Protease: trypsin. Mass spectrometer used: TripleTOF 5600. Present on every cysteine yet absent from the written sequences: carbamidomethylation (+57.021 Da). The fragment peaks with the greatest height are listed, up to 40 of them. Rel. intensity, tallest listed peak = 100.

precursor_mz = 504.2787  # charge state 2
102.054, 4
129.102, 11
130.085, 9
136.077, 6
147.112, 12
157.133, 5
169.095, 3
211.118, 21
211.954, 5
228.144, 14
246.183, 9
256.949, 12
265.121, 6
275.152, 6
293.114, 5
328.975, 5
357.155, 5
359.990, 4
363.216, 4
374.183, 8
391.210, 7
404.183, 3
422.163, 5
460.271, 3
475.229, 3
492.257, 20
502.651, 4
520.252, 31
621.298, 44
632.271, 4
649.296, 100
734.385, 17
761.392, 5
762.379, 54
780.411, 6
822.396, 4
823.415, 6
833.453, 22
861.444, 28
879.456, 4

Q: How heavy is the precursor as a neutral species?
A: By the relation M = (m/z − 1.00728) × 2, M is 1006.543 Da.

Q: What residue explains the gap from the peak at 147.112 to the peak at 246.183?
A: Gap: 99.071 | Match: valine (V) | Residue mass: 99.068

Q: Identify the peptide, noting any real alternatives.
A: ARYEEIVK [very strong]

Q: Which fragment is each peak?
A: 147.11 = y1, 246.18 = y2, 780.41 = y6, 228.14 = b2, 391.21 = b3, 520.25 = b4, 649.30 = b5, 762.38 = b6, 861.44 = b7, 129.10 = y1-18, 130.09 = y1-17, 211.12 = b2-17, 374.18 = b3-17, 632.27 = b5-17, 363.22 = a3, 492.26 = a4, 621.30 = a5, 734.39 = a6, 833.45 = a7, 265.12 = YE-28 internal, 293.11 = YE internal, 102.05 = imm. E, 136.08 = imm. Y

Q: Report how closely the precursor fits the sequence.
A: The calculated m/z is 504.2796, so the error is -1.9 ppm.